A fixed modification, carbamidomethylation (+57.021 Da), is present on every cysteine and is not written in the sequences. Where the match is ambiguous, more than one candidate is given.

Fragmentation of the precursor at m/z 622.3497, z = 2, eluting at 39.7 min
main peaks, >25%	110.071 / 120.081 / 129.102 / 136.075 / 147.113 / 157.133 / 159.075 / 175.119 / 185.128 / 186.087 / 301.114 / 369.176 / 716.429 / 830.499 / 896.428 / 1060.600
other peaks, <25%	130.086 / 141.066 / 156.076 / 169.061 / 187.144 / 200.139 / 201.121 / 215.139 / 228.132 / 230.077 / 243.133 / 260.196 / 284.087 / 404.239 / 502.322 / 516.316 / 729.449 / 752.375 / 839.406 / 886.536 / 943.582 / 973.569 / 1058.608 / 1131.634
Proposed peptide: ANDLTNIEILK
How sure: high, 99%
Chemical formula: C54H94N14O19
Theoretical neutral mass: 1242.6820 Da
Explained intensity: 33%
Neutral mass: 1242.685 Da
Order not shown by the fragments: A1-N2, N6-I7, E8-I9
Peaks accounted for:
y1 +K 147.113
y2 +L 260.196
y4 +EI 502.322
y6 +NI 729.449
y7 +T 830.499
y8 +L 943.582
y9 +D 1058.608
b2 +AN 186.087
b3 +D 301.114
y1-H2O 129.102
y1-NH3 130.086
b2-NH3 169.061
b3-NH3 284.087

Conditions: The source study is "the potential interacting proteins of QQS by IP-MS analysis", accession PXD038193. Taxonomy: Arabidopsis thaliana. Experimental condition: material: anthers; time: flower stage 12-15; genotype: QQS overexpression (35S:QQS-Flag); extract: anti-FLAG immunoprecipitation. The proteins were cleaved with trypsin. The mass spectrometer used was LTQ, with HCD as the fragmentation method.